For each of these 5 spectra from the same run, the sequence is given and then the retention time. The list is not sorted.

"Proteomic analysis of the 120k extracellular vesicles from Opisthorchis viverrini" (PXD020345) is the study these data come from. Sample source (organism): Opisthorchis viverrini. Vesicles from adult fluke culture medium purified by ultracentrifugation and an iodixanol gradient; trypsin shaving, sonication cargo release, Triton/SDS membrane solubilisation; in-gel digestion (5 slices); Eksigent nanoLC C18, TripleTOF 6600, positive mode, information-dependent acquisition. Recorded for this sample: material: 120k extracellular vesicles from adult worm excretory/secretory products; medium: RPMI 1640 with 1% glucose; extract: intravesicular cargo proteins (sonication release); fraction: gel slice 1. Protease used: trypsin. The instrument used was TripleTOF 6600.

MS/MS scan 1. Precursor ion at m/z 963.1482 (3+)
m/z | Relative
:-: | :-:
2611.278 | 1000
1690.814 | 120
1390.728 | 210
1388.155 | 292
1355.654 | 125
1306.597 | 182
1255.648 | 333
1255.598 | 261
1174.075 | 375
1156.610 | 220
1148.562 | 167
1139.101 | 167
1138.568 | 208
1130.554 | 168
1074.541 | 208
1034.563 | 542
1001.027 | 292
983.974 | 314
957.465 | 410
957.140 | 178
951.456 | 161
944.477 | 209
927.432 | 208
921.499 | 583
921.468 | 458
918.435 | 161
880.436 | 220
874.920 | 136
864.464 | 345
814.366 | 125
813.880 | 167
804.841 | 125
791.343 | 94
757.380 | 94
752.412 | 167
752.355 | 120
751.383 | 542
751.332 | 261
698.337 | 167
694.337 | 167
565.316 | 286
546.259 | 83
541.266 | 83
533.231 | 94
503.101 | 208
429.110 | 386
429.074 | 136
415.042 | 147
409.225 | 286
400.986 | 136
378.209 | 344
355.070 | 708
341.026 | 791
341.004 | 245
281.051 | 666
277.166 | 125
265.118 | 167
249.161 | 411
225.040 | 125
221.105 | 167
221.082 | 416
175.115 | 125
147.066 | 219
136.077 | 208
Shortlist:
#1 IYTYAQM[Oxidation]LRPEDELNLGLGEGVAYR, 99%
Marked peaks: y23+ 2611.278, y7+ 751.383, y10+ 1034.563, y9+ 921.468, a2+ 249.161, p-NH3+++ 957.465, y21++ 1174.075, y8+ 864.464, b3+ 378.209, b16++ 983.974, y18++ 1001.027, y3+ 409.225, y5+ 565.316, y22++ 1255.598, b9+ 1156.610, y13+ 1390.728, y17++ 944.477, imm Y 136.077, b15++ 927.432, y19++ 1074.541, y20++ 1138.568, p-H2O+++ 957.140, y11-H2O+ 1130.554, int. YT 265.118, y6+ 694.337, b13++ 813.880, y11+ 1148.562, b15-H2O++ 918.435, y1+ 175.115, b2+ 277.166, b13-H2O++ 804.841, b4+ 541.266
Eluted at 31.1 min

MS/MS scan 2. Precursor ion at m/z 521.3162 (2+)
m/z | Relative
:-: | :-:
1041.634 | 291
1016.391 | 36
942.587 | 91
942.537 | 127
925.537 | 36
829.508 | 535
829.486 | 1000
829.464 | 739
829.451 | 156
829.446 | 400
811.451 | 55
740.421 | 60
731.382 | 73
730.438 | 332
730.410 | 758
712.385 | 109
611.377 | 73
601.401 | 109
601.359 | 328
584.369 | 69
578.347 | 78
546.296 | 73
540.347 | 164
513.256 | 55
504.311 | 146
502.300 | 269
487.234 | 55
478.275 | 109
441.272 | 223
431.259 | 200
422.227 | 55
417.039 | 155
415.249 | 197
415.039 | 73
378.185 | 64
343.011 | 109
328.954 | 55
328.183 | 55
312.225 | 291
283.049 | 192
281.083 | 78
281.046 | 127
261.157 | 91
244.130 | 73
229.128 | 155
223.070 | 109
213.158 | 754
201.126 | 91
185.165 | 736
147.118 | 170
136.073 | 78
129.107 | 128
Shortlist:
#1 VLVEVAGLNK, 99%
Marked peaks: y8+ 829.486, y7+ 730.410, b2+ 213.158, a2+ 185.165, y6+ 601.359, p+ 1041.634, b3+ 312.225, y5+ 502.300, b4+ 441.272, y4+ 431.259, y8++ 415.249, y1+ 147.118, b5+ 540.347, y9+ 942.537, y7-H2O+ 712.385, y2+ 261.157, y2-NH3+ 244.130, b6+ 611.377, int. VEV 328.183, y8-H2O+ 811.451, y9-NH3+ 925.537
Eluted at 24.0 min

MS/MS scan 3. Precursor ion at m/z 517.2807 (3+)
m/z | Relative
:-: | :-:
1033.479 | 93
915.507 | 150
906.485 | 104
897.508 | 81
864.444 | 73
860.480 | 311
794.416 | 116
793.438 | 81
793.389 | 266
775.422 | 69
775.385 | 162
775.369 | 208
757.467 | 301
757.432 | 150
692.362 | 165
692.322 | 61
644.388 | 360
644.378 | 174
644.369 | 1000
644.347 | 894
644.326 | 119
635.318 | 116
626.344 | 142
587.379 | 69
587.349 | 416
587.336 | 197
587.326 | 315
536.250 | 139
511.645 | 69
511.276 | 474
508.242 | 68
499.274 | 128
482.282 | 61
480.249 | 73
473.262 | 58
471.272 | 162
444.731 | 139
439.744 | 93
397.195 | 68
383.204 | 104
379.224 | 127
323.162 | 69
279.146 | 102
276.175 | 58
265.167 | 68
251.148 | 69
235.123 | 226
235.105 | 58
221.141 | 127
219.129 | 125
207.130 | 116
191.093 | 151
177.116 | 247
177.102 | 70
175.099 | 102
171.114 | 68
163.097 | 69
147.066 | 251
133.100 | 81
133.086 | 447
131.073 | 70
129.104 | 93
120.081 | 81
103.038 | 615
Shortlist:
#1 FKEMVGTIGPETIK, 99%
Marked peaks: y6+ 644.369, p-H2O+++ 511.276, b7+ 793.389, y5+ 587.336, b7-H2O+ 775.385, y7+ 757.432, y9+ 915.507, y6-H2O+ 626.344, b8-H2O++ 444.731, b4+ 536.250, y10-NH3++ 499.274, y7++ 379.224, b5+ 635.318, b8+ 906.485, y1-H2O+ 129.104, imm F 120.081, y9-H2O+ 897.508, p++ 775.422, b7++ 397.195, y4-NH3+ 473.262, b2+ 276.175
Eluted at 23.8 min

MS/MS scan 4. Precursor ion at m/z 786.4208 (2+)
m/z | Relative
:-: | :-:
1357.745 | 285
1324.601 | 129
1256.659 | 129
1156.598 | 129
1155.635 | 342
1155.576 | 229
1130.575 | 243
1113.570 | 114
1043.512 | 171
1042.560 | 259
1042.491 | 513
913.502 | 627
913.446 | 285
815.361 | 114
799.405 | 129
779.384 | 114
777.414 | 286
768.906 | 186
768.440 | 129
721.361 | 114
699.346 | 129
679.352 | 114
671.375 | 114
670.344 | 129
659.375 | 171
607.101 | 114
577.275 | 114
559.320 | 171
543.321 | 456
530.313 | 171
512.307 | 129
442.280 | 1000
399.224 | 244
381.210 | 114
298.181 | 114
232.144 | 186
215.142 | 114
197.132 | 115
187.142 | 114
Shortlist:
#1 LTTTIENQQTPLGR, 99%
Marked peaks: y4+ 442.280, y8+ 913.502, y5+ 543.321, y10+ 1155.635, p-H2O++ 777.414, y12+ 1357.745, y9+ 1042.560, b4-H2O+ 399.224, b10+ 1130.575, y2+ 232.144, b5+ 530.313, b6+ 659.375, b5-H2O+ 512.307, y12-H2O++ 670.344, y11+ 1256.659, b2-H2O+ 197.132, a2+ 187.142, b2+ 215.142, b3-H2O+ 298.181, y6+ 671.375, y12++ 679.352, y13-NH3++ 721.361, b10-NH3+ 1113.570
Eluted at 21.0 min

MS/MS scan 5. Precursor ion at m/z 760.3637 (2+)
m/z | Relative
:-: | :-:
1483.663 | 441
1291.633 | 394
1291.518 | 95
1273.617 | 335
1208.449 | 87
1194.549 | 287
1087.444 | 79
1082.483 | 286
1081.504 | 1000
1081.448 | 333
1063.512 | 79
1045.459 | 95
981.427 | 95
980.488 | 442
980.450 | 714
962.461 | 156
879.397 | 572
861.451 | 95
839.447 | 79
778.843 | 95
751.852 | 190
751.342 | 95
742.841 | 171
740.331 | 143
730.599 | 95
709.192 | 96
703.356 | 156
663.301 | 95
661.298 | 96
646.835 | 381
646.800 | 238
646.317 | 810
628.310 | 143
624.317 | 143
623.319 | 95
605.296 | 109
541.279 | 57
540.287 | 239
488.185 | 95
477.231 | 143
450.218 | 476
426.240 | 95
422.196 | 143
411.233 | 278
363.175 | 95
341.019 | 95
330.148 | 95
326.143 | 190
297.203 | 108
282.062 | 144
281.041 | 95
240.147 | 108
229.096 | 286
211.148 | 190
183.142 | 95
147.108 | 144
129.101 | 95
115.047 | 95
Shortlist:
#1 GGNPLTTTDNVSSEK, 99%
Marked peaks: y10+ 1081.504, y12++ 646.317, y9+ 980.450, y8+ 879.397, y4+ 450.218, y12+ 1291.633, y12-H2O+ 1273.617, y11+ 1194.549, b3+ 229.096, b6+ 540.287, b4+ 326.143, p-NH3++ 751.852, y13++ 703.356, y9-H2O+ 962.461, y1+ 147.108, b5-NH3+ 422.196, b7-NH3+ 624.317, b7-H2O+ 623.319, b2+ 115.047, y1-H2O+ 129.101, y3+ 363.175, y6+ 663.301, p-H2O++ 751.342, y10-H2O+ 1063.512
Eluted at 17.6 min